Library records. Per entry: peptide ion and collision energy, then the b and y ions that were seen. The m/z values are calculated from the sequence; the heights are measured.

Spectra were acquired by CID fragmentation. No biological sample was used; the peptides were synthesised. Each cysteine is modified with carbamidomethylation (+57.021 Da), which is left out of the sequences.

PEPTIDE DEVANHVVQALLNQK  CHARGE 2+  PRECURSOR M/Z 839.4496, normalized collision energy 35
245.077	4	b2
275.171	6	y2
344.145	8	b3
383.180	3	b7++
389.214	30	y3
415.182	6	b4
457.277	2	y8++
502.298	36	y4
506.811	3	y9++
529.225	5	b5
532.262	9	b10++
575.341	15	y10++
615.382	38	y5
632.362	27	y11++
645.346	7	b12++
666.284	37	b6
667.881	32	y12++
686.420	38	y6
702.367	12	b13++
717.415	53	y13++
765.353	70	b7
766.397	33	b14++
781.936	71	y14++
814.478	41	y7
864.421	33	b8
913.547	100	y8
992.480	31	b9
1012.615	54	y9
1063.517	38	b10
1149.674	38	y10
1176.601	44	b11
1263.717	16	y11
1289.685	35	b12
1334.754	10	y12
1403.728	17	b13
1433.822	2	y13
1531.786	11	b14

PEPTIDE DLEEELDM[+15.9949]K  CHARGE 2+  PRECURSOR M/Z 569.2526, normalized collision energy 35
229.118	36	b2
294.148	18	y2
326.155	3	y5++
358.161	29	b3
409.175	62	y3
455.197	29	y7++
487.203	21	b4
511.739	12	y8++
522.259	38	y4
616.246	25	b5
651.302	41	y5
729.330	45	b6
780.344	88	y6
844.357	14	b7
909.387	100	y7
991.392	15	b8
1022.471	1	y8

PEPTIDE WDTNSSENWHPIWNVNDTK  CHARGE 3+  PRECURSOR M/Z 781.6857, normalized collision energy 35
239.119	1	y4++
248.160	5	y2
302.114	7	b2
363.187	1	y3
403.161	4	b3
438.714	1	y7++
477.230	2	y4
495.256	1	y8++
517.204	2	b4
543.783	7	y9++
576.299	1	y5
604.236	4	b5
629.250	4	b10++
677.776	1	b11++
690.342	4	y6
691.268	1	b6
705.352	6	y11++
734.318	1	b12++
762.373	24	y12++
820.311	1	b7
826.894	15	y13++
827.358	15	b13++
876.421	7	y7
884.379	1	b14++
933.913	1	b15++
934.354	2	b8
989.505	1	y8
1021.472	100	y17++
1048.448	13	b17++
1078.985	27	y18++
1086.558	22	y9
1098.972	6	b18++
1120.433	1	b9
1223.617	2	y10
1257.492	2	b10
1409.696	1	y11
1467.629	1	b12
1523.739	1	y12
1653.708	1	b13
1866.819	1	b15

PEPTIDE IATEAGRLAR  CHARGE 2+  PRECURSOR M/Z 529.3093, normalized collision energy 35
175.119	31	y1
185.128	19	b2
246.156	8	y2
286.176	10	b3
322.204	100	y6++
350.193	1	b7++
359.240	24	y3
386.725	13	y7++
406.735	2	b8++
415.219	9	b4
437.249	44	y8++
442.253	4	b9++
472.767	35	y9++
486.256	12	b5
515.341	8	y4
543.277	2	b6
572.363	11	y5
643.400	16	y6
699.378	23	b7
772.442	8	y7
812.462	12	b8
873.490	9	y8
883.500	95	b9
944.527	3	y9

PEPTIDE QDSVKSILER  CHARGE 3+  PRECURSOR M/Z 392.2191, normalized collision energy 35
175.119	5	y1
209.126	16	y3++
244.093	6	b2
265.668	3	y4++
304.162	23	y2
309.184	11	y5++
323.164	1	b6++
331.125	1	b3
373.232	21	y6++
379.706	6	b7++
417.246	100	y3
422.766	5	y7++
430.193	3	b4
466.282	29	y8++
523.796	17	y9++
530.330	12	y4
558.288	8	b5
617.362	8	y5
645.320	1	b6
745.457	1	y6
758.404	1	b7

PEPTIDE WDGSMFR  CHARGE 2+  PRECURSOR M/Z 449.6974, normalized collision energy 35
175.119	3	y1
299.144	1	y5++
302.114	39	b2
322.187	7	y2
359.135	4	b3
453.228	3	y3
540.260	7	y4
577.208	2	b5
597.281	100	y5
712.308	18	y6
724.276	2	b6

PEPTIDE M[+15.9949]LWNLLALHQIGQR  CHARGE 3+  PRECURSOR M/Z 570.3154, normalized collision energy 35
175.119	2	y1
237.145	1	y4++
261.127	5	b2
301.174	1	y5++
303.178	1	y2
360.199	4	y3
369.704	11	y6++
426.246	12	y7++
447.206	9	b3
461.764	25	y8++
473.283	5	y4
518.307	34	y9++
554.802	17	b9++
561.249	72	b4
574.849	1	y10++
601.342	36	y5
618.832	5	b10++
631.870	26	y11++
674.333	6	b5
675.374	2	b11++
724.910	100	y12++
738.401	5	y6
767.914	5	b13++
781.452	12	y13++
851.485	1	y7
858.454	1	b7
922.522	2	y8
971.538	1	b8
1108.597	1	b9

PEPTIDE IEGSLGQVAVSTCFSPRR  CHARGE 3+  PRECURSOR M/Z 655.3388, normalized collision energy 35
243.134	5	b2
258.156	1	y4++
300.155	1	b3
331.220	1	y2
331.690	1	y5++
387.187	1	b4
411.706	1	y6++
428.273	1	y3
462.229	1	y7++
500.271	2	b5
505.745	1	y8++
515.305	1	y4
555.280	1	y9++
557.293	1	b6
590.798	3	y10++
640.332	3	y11++
662.373	1	y5
685.352	1	b7
704.362	2	y12++
732.872	28	y13++
784.420	1	b8
789.414	11	y14++
822.404	1	y6
832.930	6	y15++
855.457	1	b9
861.441	100	y16++
895.449	1	b17++
923.452	1	y7
925.963	17	y17++
954.525	1	b10
1041.557	1	b11
1109.552	1	y9
1142.605	1	b12
1180.589	1	y10
1464.738	1	y13

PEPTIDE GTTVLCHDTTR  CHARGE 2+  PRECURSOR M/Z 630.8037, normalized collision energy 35
260.124	2	b3
276.167	2	y2
315.154	2	y5++
359.193	10	b4
377.214	38	y3
385.187	1	b7++
395.169	6	y6++
442.700	1	b8++
451.711	16	y7++
472.277	7	b5
492.241	22	y4
493.224	3	b9++
501.245	22	y8++
551.769	43	y9++
602.293	7	y10++
769.366	11	b7
789.331	100	y6
884.393	18	b8
902.415	80	y7
985.441	2	b9
1001.483	12	y8
1086.488	3	b10
1102.531	3	y9

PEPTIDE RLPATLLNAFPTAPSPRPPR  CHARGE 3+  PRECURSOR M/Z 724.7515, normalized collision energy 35
219.645	2	b4++
263.166	3	y4++
270.169	7	b5++
270.192	7	b2
272.172	1	y2
311.693	7	y5++
355.209	3	y6++
367.245	5	b3
369.224	32	y3
383.253	10	b7++
403.735	26	y7++
438.282	6	b4
439.254	17	y8++
440.274	8	b8++
475.793	50	b9++
525.326	4	y4
538.304	76	y10++
539.330	20	b5
549.327	7	b10++
611.838	27	y11++
622.378	10	y5
647.357	21	y12++
648.377	15	b12++
652.414	70	b6
704.378	50	y13++
709.410	10	y6
732.422	1	b14++
760.920	23	y14++
765.498	18	b7
806.463	64	y7
817.462	26	y15++
824.464	18	b16++
867.986	14	y16++
877.500	17	y8
879.541	22	b8
902.515	96	b17++
903.505	27	y17++
950.578	69	b9
952.031	81	y18++
978.548	27	y9
999.568	30	b19++
1008.573	100	y19++
1075.601	47	y10
1097.647	76	b10
1222.669	6	y11
1293.706	2	y12
1295.747	4	b12
1366.784	6	b13
1520.833	1	y14
1550.869	3	b15

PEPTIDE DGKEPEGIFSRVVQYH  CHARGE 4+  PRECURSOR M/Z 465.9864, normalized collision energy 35
156.077	15	y1
160.074	1	y2++
173.056	2	b2
224.103	1	y3++
264.127	1	b5++
273.637	1	y4++
301.151	3	b3
319.140	8	y2
323.171	2	y5++
328.648	12	b6++
345.851	33	y8+++
357.159	6	b7++
401.222	9	y6++
402.552	22	y10+++
413.701	31	b8++
430.193	16	b4
439.226	15	b12+++
444.738	39	y7++
447.199	85	y3
472.249	3	b13+++
487.235	7	b9++
518.272	100	y8++
520.932	3	y13+++
527.246	54	b5
546.267	8	y4
563.630	18	y14+++
569.290	12	b15+++
574.814	13	y9++
603.325	72	y10++
645.336	3	y5
656.289	18	b6
658.336	5	b12++
667.846	2	y11++
713.310	18	b7
716.373	2	y12++
771.899	1	b14++
780.894	1	y13++
801.437	1	y6
826.394	3	b8
853.431	1	b15++
873.452	1	y15++
888.469	1	y7
973.463	1	b9
1148.621	1	y9

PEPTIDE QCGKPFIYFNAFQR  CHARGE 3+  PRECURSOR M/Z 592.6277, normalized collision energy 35
175.119	2	y1
225.627	1	y3++
261.145	1	y4++
286.136	1	b5++
289.096	5	b2
303.178	12	y2
318.167	5	y5++
346.118	4	b3
391.701	19	y6++
416.213	8	b7++
450.246	57	y3
473.233	31	y7++
474.213	7	b4
497.744	15	b8++
521.283	55	y4
529.775	7	y8++
571.266	19	b5
571.279	19	b9++
603.309	2	y9++
628.300	4	b10++
635.326	100	y5
651.835	16	y10++
663.819	11	b11++
715.883	3	y11++
718.334	17	b6
737.353	2	b12++
744.393	44	y12++
782.394	76	y6
801.382	5	b13++
824.409	5	y13++
831.418	5	b7
945.458	39	y7
994.482	4	b8
1058.542	3	y8
1141.550	1	b9
1302.663	1	y10

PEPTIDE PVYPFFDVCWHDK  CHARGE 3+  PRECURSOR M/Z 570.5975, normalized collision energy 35
197.128	7	b2
200.103	1	y3++
262.140	2	y2
293.143	1	y4++
360.192	6	b3
373.158	3	y5++
399.199	2	y3
422.692	10	y6++
457.245	2	b4
480.206	2	y7++
553.740	3	y8++
585.278	5	y4
604.313	6	b5
627.274	3	y9++
675.800	40	y10++
724.826	2	b11++
745.309	11	y5
751.381	2	b6
757.332	100	y11++
782.340	4	b12++
806.866	9	y12++
844.377	3	y6
866.408	10	b7
959.404	5	y7
965.477	2	b8
1106.472	2	y8
1125.507	1	b9
1253.541	1	y9
1311.587	1	b10
1350.594	1	y10